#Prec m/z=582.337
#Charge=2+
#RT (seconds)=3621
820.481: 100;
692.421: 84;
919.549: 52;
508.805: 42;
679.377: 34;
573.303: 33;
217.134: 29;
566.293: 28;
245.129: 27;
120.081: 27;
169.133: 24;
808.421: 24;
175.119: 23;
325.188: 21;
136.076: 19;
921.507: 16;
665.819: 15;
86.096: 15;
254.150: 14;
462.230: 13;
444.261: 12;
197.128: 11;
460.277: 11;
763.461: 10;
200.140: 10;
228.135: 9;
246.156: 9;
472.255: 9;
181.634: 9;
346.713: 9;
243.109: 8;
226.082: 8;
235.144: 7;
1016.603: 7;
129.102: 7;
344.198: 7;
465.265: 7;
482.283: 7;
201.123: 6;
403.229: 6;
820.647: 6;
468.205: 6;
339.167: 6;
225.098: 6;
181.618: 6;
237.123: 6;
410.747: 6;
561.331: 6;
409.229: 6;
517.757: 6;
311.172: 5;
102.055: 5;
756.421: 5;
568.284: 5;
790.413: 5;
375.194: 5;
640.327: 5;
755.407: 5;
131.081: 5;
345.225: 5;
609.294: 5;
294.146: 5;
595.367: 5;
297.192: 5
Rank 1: FPVGAPIHGIR
P(correct): 99%
Modified residues: none | Elemental formula: C55H86N16O12 | Intensity explained: 60% | Residues the ladder does not order: G9-I10
What each peak is: 86.096 (Imm-L/I); 120.081 (Imm-F); 169.133 (int PV-CO); 175.119 (y1+); 197.128 (int PV); 217.134 (a2+); 228.135 (int VGA); 245.129 (b2+); 254.150 (int PVG); 325.188 (int PVGA); 344.198 (b3+); 345.225 (y3+); 346.713 (y6++); 410.747 (y8++); 444.261 (a5+); 460.277 (y9++); 472.255 (b5+); 482.283 (y4+); 508.805 (y10++); 595.367 (y5+); 692.421 (y6+); 763.461 (y7+); 820.481 (y8+); 919.549 (y9+); 1016.603 (y10+)

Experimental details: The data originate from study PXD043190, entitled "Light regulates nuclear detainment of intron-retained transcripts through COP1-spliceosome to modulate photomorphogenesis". This one is from Arabidopsis thaliana. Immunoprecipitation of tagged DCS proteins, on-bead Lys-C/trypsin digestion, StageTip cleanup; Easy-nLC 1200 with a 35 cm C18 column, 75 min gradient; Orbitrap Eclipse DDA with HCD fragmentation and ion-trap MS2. Conditions of this sample: genotype: DCS1 overexpression (YFP tag); treatment: immunoprecipitation bait DCS1 (YFP tag). Enzyme used for proteolysis: trypsin. Note that fragmentation was by HCD.